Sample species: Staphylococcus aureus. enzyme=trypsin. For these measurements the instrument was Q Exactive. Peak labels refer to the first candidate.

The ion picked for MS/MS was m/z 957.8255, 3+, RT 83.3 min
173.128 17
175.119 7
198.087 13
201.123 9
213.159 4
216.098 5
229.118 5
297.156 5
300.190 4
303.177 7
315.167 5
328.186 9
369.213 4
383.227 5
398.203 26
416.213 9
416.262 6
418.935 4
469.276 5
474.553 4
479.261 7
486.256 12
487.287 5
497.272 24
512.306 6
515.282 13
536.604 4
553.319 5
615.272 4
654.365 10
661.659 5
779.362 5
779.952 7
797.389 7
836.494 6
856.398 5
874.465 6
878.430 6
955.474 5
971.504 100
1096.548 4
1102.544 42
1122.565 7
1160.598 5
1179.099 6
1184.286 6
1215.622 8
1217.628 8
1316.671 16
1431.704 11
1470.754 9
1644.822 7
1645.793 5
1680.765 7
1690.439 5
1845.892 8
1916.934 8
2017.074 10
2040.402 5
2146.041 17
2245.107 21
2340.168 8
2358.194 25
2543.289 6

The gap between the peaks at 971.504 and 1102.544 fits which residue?
The gap equals 131.040 and corresponds to methionine (M), which has a residue mass of 131.040.

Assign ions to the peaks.
y1 +R 175.119; y2 +Q 303.177; y3 +L 416.262; y4 +H 553.319; y5 +T 654.365; y8 +PGY 971.504; y8++ 486.256; y9 +M 1102.544; y10 +I 1215.622; y11 +T 1316.671; y12 +D 1431.704; y14 +NV 1644.822; y16 +SN 1845.892; y17 +A 1916.934; y20++ +VDI 1122.565; y21++ +I 1179.099; y23 +SV 2543.289; b2 +SL 201.123; b4 +QS 416.213; b5 +V 515.282; y21-NH3 2340.168; b4-H2O 398.203; b5-H2O 497.272; a2 173.128; a5 487.287; QS-H2O internal 198.087; VI internal 213.159; QS internal 216.098; DI internal 229.118; QSV-H2O internal 297.156; SVI internal 300.190; QSV internal 315.167; IVD internal 328.186

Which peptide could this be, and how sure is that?
SLQSVIVDIASNNVDTIMPGYTHLQR
Certainty: confident, 99%
Runners-up: none

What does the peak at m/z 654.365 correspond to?
At m/z 654.365: y5, corresponding to the last 5 residues (THLQR), charge 1+.

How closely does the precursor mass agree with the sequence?
Compared with the calculated m/z (957.8272), the error amounts to -1.7 ppm.